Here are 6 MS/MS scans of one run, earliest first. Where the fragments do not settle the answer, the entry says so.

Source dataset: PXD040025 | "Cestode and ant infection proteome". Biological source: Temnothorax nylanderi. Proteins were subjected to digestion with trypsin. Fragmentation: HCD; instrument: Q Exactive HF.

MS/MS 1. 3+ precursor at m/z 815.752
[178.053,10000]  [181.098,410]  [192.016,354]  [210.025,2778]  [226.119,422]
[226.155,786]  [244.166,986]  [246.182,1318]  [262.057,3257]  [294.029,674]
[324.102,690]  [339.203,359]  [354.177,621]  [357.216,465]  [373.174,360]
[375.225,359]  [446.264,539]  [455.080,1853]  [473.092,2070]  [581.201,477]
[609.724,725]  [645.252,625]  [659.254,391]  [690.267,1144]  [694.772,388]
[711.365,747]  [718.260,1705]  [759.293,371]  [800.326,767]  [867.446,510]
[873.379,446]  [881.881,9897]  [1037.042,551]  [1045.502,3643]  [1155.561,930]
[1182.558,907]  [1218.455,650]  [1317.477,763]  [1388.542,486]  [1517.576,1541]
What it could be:
1) KDEPLQPQQPKPASEEAQAQPK via the M+1 peak (tentative)
Peak labels:
| m/z | ion |
|---|---|
| 226.12 | b2-H2O |
| 226.16 | y2-H2O |
| 244.17 | y2 |
| 373.17 | b3 |
| 711.37 | b6 |
| 867.45 | y16++ |
| 1155.56 | y11 |

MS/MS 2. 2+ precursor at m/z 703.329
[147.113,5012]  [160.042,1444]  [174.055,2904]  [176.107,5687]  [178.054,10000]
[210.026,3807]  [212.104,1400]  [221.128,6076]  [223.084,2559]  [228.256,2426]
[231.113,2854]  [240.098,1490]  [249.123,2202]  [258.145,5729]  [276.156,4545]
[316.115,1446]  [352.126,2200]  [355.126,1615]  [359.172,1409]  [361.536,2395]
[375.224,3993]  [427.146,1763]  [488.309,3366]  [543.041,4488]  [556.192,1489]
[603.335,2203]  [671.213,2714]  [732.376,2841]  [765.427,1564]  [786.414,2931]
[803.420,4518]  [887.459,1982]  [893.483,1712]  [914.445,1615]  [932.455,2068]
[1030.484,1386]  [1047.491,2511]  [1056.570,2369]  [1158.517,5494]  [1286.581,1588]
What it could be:
1) FT(-h2o)QDEAEDLVEK (leaning)
Peak labels:
| m/z | ion |
|---|---|
| 147.11 | y1 |
| 212.10 | internal-T(-h2o)Q |
| 231.11 | b2 |
| 258.15 | y2-H2O |
| 276.16 | y2 |
| 316.12 | internal-DEA |
| 359.17 | b3 |
| 375.22 | y3 |
| 488.31 | y4 |
| 603.34 | y5 |
| 732.38 | y6 |
| 803.42 | y7 |
| 914.45 | y8-H2O |
| 932.46 | y8 |
| 1047.49 | y9 |
| 1158.52 | y10-NH3 |

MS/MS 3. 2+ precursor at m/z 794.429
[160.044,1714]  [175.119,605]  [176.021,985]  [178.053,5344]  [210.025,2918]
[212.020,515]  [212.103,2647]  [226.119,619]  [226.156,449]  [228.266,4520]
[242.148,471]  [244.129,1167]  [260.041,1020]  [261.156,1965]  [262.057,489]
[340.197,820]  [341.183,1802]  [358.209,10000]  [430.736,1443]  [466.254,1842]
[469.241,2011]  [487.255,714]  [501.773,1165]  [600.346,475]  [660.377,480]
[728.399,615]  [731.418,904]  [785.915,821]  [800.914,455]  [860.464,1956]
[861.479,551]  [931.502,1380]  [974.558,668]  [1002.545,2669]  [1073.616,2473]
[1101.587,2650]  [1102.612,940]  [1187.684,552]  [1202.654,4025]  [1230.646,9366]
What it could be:
1) (cam)-RVSFIAEAAVEPNK (tentative)
Peak labels:
| m/z | ion |
|---|---|
| 212.10 | internal-PN |
| 244.13 | y2-NH3 |
| 261.16 | y2 |
| 340.20 | y3-H2O |
| 341.18 | y3-NH3 |
| 358.21 | y3 |
| 430.74 | b7++ |
| 466.25 | b8++ |
| 469.24 | y4-H2O |
| 487.26 | y4 |
| 501.77 | b9++ |
| 660.38 | b5 |
| 728.40 | y7 |
| 731.42 | b6 |
| 785.92 | precursor-NH3++ |
| 860.46 | b7 |
| 931.50 | b8 |
| 1002.55 | b9 |
| 1202.65 | a11 |
| 1230.65 | b11 |

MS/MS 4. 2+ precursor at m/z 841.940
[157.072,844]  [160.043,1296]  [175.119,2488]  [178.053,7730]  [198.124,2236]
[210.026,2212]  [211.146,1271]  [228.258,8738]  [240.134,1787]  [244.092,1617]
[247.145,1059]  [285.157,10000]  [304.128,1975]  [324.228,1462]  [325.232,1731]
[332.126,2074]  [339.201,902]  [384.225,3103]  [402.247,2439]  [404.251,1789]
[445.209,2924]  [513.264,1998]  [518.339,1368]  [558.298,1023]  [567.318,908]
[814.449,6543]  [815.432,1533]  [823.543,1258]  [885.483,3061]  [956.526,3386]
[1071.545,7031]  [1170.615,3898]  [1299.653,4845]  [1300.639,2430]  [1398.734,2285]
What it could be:
1) (cam)-LNVEVDAAPTVDLNR (leaning)
Peak labels:
| m/z | ion |
|---|---|
| 175.12 | y1 |
| 240.13 | internal-AAP |
| 285.16 | b2 |
| 384.23 | b3 |
| 402.25 | y3 |
| 513.26 | b4 |
| 814.45 | y7 |
| 885.48 | y8 |
| 956.53 | y9 |
| 1071.55 | y10 |
| 1170.62 | y11 |
| 1299.65 | y12 |
| 1398.73 | y13 |

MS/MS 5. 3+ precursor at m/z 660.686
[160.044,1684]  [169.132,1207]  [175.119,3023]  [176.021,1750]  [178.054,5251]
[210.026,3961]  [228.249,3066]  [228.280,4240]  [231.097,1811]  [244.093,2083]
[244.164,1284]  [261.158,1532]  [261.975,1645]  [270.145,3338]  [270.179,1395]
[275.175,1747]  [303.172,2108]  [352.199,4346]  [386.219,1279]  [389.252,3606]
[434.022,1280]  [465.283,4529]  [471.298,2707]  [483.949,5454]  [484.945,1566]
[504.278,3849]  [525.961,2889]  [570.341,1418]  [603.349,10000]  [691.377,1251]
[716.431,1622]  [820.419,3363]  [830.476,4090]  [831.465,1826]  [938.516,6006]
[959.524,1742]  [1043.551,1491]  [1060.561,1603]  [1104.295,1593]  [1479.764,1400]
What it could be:
1) LTHIPEEVTENIVDTLR via the M+1 peak (confident)
Modifications: none; Chemical formula: C86H143N23O30; Matched intensity: 43%; Cleavages seen: 12 of 16
Peak labels:
| m/z | ion |
|---|---|
| 175.12 | y1 |
| 231.10 | internal-TE |
| 244.09 | internal-EN |
| 352.20 | b3 |
| 389.25 | y3 |
| 465.28 | b4 |
| 504.28 | y4 |
| 603.35 | y5 |
| 691.38 | b6 |
| 716.43 | y6 |
| 820.42 | b7 |
| 830.48 | y7 |
| 959.52 | y8 |
| 1060.56 | y9 |

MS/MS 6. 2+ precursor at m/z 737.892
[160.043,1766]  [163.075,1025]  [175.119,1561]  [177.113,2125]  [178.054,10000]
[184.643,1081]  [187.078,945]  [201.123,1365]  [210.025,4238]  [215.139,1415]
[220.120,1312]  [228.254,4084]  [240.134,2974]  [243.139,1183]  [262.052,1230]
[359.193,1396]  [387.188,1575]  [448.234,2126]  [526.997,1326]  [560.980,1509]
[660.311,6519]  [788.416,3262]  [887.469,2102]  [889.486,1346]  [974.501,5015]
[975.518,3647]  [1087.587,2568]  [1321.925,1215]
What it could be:
1) GTVELSVKPDC(cam)IR via the M+1 peak (confident)
Modifications: carbamidomethylation on C11; Chemical formula: C62H108N18O21S; Matched intensity: 42%; Cleavages seen: 7 of 12
Peak labels:
| m/z | ion |
|---|---|
| 175.12 | y1 |
| 240.13 | b3-H2O |
| 359.19 | a4 |
| 387.19 | b4 |
| 448.23 | y3 |
| 660.31 | y5 |
| 788.42 | y6 |
| 887.47 | y7 |
| 974.50 | y8 |
| 1087.59 | y9 |